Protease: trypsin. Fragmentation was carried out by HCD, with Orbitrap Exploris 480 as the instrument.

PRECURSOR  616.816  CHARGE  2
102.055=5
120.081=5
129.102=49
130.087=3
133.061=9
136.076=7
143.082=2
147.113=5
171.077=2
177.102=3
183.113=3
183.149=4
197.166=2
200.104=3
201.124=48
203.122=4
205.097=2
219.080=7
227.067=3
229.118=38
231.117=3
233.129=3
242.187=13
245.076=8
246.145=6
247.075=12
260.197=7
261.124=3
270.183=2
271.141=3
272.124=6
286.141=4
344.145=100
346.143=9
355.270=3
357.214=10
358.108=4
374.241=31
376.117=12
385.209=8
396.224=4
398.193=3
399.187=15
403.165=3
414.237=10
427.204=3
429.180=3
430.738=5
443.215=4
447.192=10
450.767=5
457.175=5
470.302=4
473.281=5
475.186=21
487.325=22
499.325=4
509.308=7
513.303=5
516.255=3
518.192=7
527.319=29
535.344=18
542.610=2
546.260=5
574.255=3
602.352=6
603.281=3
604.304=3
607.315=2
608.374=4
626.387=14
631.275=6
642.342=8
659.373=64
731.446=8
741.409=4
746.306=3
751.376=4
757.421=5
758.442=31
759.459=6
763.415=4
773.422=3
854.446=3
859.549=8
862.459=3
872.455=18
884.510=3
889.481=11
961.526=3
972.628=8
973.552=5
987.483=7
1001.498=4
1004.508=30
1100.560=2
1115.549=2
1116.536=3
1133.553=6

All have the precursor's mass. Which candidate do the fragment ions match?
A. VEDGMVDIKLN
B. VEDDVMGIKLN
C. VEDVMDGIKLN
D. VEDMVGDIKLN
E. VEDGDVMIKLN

Answer: D
Matched b and y ions by option: 14 for A, 12 for B, 15 for C, 18 for D and 12 for E.

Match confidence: 0.99
Fragment ions:
- 344.145: b3+
- 659.373: y6+
- 201.124: a2+
- 229.118: b2+
- 758.442: y7+
- 374.241: y3+
- 1004.508: y9+
- 487.325: y4+
- 475.186: b4+
- 872.455: y8-NH3+
- 242.187: int IK
- 247.075: int DM
- 376.117: int EDM
- 889.481: y8+
- 357.214: y3-NH3+
- 414.237: int GDIK
- 447.192: a4+
- 133.061: y1+
- 346.143: int DMV
- 385.209: int VGDI
- 245.076: int ED
- 642.342: y6-NH3+
- 219.080: int DM-CO
- 987.483: b9+
- 272.124: int VGD
- 602.352: y5+
- 631.275: b6+
- 1133.553: y10+
- 246.145: y2+
- 546.260: a5+
- 102.055: imm E
- 457.175: b4-H2O+
- 358.108: int EDM-H2O
- 470.302: y4-NH3+
- 203.122: int MV-CO
- 286.141: int GDI
- 741.409: y7-NH3+
- 746.306: b7+
- 603.281: a6+
- 227.067: int ED-H2O
- 1116.536: y10-NH3+
- 574.255: b5+
- 403.165: int DMVG
- 355.270: int IKL
- 231.117: int MV
- 1100.560: b10+
- 1115.549: y10-H2O+